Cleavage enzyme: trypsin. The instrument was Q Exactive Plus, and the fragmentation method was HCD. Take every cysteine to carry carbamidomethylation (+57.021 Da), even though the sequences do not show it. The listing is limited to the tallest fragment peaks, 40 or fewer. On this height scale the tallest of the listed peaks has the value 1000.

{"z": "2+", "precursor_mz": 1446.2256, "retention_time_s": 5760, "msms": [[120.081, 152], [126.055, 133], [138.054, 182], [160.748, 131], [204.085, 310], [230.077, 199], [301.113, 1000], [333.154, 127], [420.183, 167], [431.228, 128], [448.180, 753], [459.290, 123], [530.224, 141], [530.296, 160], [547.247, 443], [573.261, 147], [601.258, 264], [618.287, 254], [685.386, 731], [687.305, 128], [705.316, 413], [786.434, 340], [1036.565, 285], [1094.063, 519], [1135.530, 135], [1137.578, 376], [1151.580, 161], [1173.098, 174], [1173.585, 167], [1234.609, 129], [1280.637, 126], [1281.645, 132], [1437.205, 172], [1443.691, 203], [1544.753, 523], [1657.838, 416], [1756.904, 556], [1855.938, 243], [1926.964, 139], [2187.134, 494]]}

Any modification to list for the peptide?
No, there is none to report.

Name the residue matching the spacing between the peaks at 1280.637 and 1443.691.
The step is 163.054; tyrosine (Y) has residue mass 163.063 and matches it.

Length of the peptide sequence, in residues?
It contains 26 residues.

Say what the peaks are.
| m/z | ion |
|---|---|
| 459.290 | y4 |
| 685.386 | y6 +PE |
| 786.434 | y7 +T |
| 1036.565 | y9 +HL |
| 1280.637 | y11 +ED |
| 1443.691 | y12 +Y |
| 1544.753 | y13 +T |
| 1657.838 | y14 +I |
| 1756.904 | y15 +V |
| 2187.134 | y19 |
| 1094.063 | y19++ |
| 1137.578 | y20++ +S |
| 1173.098 | y21++ +A |
| 230.077 | b2 +DN |
| 301.113 | b3 +A |
| 448.180 | b4 +F |
| 547.247 | b5 +V |
| 618.287 | b6 +A |
| 705.316 | b7 +S |
| 1135.530 | b11 |
| 1234.609 | b12 +V |
| 530.224 | b5-NH3 |
| 601.258 | b6-NH3 |
| 687.305 | b7-H2O |
| 420.183 | a4 |
| 1437.205 | prec-H2O++ |
| 333.154 | internal NAF |
| 431.228 | internal PYAV |
| 530.296 | internal PYAVV |
| 120.081 | immonium F |
| 1281.645 | y11 13C |

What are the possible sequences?
DNAFVASPYAVVITYEDHLTPELQAK
Match confidence: 99%

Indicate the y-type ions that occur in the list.
y4, y6, y7, y9, y11, y12, y13, y14, y15, y19, y20 and y21.